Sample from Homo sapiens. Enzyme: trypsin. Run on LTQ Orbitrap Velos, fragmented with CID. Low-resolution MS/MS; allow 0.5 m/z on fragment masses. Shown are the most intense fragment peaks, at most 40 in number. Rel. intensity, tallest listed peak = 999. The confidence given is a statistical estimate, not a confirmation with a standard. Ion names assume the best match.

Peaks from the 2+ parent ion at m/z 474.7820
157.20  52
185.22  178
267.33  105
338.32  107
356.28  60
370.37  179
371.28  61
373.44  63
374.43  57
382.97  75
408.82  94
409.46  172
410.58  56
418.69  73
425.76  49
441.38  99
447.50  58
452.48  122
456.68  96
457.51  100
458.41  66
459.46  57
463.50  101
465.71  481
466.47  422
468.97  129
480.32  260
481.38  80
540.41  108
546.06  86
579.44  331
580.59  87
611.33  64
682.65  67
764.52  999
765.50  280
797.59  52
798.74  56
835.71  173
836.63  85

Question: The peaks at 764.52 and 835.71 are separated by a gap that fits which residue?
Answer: With a residue mass of 71.04, alanine (A) matches the gap of 71.19.

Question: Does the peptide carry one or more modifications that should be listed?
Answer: Modified: yes (a heavy SILAC label on K10).

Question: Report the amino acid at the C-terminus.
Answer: Residue: lysine (K).

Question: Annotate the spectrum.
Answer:
  267.33 y2 +NK(+6.02)
  338.32 y3 +A
  409.46 y4 +A
  480.32 y5 +A
  579.44 y6 +V
  764.52 y8 +GQ
  382.97 y8(2+)
  835.71 y9 +A
  185.22 b2 +IA
  370.37 b4 +GQ
  540.41 b6 +VA
  611.33 b7 +A
  682.65 b8 +A
  452.48 b5-17
  157.20 a2
  441.38 a5
  465.71 precursor-18(2+)
  371.28 b4 13C
  410.58 y4 13C
  481.38 y5 13C
  580.59 y6 13C
  765.50 y8 13C
  836.63 y9 13C

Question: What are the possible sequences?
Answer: {"IAGQVAAANK(+6.02)": 0.99}

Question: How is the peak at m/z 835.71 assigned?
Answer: The ion y9 accounts for m/z 835.71: the last 9 residues (AGQVAAANK), charge 1+.

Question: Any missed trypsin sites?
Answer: Zero missed sites.